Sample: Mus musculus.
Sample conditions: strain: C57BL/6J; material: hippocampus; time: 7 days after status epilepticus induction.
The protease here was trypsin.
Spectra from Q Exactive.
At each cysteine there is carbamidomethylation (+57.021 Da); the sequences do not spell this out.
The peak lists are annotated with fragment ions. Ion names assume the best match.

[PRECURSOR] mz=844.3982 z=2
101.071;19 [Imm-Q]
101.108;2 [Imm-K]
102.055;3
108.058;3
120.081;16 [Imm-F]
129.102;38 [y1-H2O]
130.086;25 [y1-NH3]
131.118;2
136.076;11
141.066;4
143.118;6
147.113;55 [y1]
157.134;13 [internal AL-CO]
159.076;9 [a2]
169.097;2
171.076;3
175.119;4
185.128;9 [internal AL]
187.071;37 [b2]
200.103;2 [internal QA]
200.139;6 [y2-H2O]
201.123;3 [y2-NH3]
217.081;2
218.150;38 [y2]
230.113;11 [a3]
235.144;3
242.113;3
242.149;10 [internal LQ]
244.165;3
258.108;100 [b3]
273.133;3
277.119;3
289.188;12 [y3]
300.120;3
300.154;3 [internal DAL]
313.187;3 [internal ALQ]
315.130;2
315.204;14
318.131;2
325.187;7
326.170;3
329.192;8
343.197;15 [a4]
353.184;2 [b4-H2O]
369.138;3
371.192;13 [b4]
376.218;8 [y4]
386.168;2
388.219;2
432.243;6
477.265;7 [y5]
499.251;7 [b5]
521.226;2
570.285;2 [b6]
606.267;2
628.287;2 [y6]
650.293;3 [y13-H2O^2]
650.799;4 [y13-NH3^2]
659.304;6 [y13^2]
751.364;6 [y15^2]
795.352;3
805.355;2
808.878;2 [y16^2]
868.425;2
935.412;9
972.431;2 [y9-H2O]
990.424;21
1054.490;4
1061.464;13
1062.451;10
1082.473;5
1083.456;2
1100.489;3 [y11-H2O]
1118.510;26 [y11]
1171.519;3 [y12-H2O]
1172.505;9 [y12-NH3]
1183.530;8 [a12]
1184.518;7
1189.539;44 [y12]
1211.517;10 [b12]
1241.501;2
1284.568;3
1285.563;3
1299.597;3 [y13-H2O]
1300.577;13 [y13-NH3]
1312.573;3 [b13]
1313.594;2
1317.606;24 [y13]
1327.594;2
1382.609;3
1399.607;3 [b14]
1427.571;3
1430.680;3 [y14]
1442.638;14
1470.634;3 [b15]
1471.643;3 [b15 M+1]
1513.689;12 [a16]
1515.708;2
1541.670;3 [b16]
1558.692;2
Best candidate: ADALQAGASQFETSAAK with a sodium ion in place of a proton (+21.982 Da) (unlocalised) [good, 90%]
Observed mass: 1686.782 Da